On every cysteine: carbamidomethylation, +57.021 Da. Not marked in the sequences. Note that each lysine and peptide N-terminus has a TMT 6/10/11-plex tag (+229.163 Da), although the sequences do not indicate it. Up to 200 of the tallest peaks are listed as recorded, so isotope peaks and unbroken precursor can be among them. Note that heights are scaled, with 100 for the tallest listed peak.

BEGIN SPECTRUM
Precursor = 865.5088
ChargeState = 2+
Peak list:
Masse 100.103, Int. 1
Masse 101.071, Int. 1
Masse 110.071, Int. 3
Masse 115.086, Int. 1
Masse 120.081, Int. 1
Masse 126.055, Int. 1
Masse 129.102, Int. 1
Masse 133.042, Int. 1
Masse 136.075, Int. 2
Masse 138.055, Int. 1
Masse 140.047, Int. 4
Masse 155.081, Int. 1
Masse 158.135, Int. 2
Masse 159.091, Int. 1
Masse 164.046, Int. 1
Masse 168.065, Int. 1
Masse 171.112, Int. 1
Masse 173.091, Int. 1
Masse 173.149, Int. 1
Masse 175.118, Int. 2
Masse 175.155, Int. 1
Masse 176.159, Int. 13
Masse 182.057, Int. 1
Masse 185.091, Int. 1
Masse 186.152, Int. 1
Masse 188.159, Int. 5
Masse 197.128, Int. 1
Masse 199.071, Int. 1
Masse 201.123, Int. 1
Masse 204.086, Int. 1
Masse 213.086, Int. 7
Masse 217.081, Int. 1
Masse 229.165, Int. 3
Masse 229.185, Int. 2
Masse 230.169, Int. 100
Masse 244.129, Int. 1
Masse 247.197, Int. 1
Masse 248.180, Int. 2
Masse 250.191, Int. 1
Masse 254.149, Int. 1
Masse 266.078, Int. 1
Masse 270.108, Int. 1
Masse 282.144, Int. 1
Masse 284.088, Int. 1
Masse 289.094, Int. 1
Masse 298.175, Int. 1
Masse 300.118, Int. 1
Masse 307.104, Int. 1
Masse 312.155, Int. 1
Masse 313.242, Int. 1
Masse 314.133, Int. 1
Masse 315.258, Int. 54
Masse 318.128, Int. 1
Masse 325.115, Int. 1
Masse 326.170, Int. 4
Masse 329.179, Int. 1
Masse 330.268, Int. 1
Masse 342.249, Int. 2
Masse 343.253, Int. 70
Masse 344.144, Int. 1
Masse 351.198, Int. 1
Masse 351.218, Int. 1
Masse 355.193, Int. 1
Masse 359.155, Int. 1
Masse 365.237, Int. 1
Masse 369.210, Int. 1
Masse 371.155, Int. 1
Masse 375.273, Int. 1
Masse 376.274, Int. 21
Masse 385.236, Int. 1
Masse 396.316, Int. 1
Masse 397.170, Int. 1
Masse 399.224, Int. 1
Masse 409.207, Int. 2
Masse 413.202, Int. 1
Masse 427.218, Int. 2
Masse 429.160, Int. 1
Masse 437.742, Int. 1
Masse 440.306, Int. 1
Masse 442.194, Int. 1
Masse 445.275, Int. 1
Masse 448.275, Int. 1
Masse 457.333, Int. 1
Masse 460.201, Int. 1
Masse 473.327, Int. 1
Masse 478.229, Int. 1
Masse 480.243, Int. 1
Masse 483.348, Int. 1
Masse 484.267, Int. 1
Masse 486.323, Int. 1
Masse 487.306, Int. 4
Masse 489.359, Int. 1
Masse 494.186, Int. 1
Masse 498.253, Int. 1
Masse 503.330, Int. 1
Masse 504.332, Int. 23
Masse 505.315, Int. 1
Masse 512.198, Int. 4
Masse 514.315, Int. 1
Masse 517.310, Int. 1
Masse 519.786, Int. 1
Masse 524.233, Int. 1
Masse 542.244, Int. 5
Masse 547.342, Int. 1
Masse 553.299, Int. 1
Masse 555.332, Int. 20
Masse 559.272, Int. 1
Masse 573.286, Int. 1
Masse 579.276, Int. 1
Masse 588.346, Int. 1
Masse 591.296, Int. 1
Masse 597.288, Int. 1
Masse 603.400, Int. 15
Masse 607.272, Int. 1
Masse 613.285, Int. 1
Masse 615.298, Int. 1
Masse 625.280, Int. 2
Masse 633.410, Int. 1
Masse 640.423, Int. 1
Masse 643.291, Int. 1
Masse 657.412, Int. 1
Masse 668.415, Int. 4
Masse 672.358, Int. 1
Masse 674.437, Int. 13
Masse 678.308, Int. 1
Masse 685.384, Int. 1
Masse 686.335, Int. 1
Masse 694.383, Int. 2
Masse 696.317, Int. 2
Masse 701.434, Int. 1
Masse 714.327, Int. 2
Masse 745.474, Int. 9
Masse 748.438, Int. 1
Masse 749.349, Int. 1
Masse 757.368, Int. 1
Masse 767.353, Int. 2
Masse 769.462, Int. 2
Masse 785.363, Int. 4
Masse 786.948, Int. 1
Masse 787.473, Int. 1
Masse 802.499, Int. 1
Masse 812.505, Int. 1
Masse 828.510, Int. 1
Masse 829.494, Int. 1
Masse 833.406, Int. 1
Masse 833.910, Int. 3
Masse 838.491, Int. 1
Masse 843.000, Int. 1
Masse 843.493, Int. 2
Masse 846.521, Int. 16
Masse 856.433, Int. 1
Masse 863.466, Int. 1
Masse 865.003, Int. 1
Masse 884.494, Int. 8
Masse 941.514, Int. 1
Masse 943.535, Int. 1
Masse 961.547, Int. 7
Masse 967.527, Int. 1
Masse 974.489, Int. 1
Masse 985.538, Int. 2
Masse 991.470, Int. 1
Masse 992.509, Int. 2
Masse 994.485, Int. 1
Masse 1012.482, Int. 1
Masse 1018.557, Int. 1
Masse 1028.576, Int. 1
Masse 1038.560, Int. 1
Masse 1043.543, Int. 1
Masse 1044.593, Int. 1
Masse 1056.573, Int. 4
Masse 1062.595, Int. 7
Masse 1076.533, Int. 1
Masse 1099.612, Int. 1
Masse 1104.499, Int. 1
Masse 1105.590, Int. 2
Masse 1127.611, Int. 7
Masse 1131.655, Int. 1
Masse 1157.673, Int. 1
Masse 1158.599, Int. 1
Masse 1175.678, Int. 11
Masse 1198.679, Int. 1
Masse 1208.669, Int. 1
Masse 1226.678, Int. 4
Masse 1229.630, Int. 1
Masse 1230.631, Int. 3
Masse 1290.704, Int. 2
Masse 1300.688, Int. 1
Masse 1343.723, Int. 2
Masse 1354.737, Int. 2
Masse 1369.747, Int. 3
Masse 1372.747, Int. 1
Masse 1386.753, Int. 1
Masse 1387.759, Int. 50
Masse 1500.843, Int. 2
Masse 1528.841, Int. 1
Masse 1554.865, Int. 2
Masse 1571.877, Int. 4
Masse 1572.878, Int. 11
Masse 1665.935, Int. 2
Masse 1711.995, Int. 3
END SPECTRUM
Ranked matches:
1) IPDLTDTAAVQK	0.99
Modifications: only the fixed ones; Calculated monoisotopic mass: 1729.0027 Da; Precursor mass error: +0.2 ppm; Cleavages seen: 11 of 11; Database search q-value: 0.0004; Observed mass: 1729.003 Da
Labelled peaks: 101.071 is imm Q, 155.081 is int. TA-H2O, 171.112 is int. AV, 173.091 is int. TA, 185.091 is int. PD-CO, 199.071 is int. TD-H2O, 213.086 is int. PD, 217.081 is int. TD, 230.169 is intact tag, 244.129 is int. TAA, 300.118 is int. TDT-H2O, 315.258 is a(1), 318.128 is int. TDT, 326.170 is int. PDL, 343.253 is b(1), 359.155 is int. DTAA, 376.274 is y(1), 427.218 is int. PDLT, 440.306 is b(2), 486.323 is y(2)-H2O, 487.306 is y(2)-NH3, 504.332 is y(2), 542.244 is int. PDLTD, 555.332 is b(3), 588.346 is y(9)²⁺, 603.400 is y(3), 640.423 is a(4), 643.291 is int. PDLTDT, 657.412 is y(4)-NH3, 668.415 is b(4), 674.437 is y(4), 685.384 is y(11)-H2O²⁺, 694.383 is y(11)²⁺, 745.474 is y(5), 769.462 is b(5), 828.510 is y(6)-H2O, 829.494 is y(6)-NH3, 846.521 is y(6), 884.494 is b(6), 943.535 is y(7)-H2O, 961.547 is y(7), 967.527 is b(7)-H2O, 985.538 is b(7), 1028.576 is a(8), 1038.560 is b(8)-H2O, 1044.593 is y(8)-H2O, 1056.573 is b(8), 1062.595 is y(8), 1099.612 is a(9), 1127.611 is b(9), 1157.673 is y(9)-H2O, 1175.678 is y(9), 1198.679 is a(10), 1208.669 is b(10)-H2O, 1226.678 is b(10), 1290.704 is y(10), 1354.737 is b(11), 1369.747 is y(11)-H2O, 1387.759 is y(11)

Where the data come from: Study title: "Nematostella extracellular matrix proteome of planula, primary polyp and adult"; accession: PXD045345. The material is from Nematostella vectensis. Sample conditions: material: decellularized mesoglea (extracellular matrix). Digested with trypsin. Instrument used: Q Exactive.